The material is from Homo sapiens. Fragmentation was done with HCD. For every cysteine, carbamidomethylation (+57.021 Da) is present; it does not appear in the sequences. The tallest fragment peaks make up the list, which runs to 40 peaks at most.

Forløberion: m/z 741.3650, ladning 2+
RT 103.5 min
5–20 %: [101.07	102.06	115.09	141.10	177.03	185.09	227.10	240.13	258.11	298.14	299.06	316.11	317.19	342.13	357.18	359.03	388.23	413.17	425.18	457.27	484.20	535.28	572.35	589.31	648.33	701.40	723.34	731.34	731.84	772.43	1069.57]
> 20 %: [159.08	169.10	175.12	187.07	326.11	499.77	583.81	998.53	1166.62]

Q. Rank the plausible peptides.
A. GEEPAPEAEALAAAR 0.99

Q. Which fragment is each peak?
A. Imm-E = 102.06, internal PA-28 = 141.10, a2 = 159.08, internal PA = 169.10, y1 = 175.12, b2 = 187.07, internal EP = 227.10, internal EPA = 298.14, b3 = 316.11, y3 = 317.19, y4 = 388.23, b4 = 413.17, b5 = 484.20, y10^2 = 499.77, y11^2 = 535.28, y6 = 572.35, y12^2 = 583.81, y13^2 = 648.33, y7 = 701.40, y8 = 772.43, y10 = 998.53, y11 = 1069.57, y12 = 1166.62

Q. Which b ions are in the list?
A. b2, b3, b4 and b5.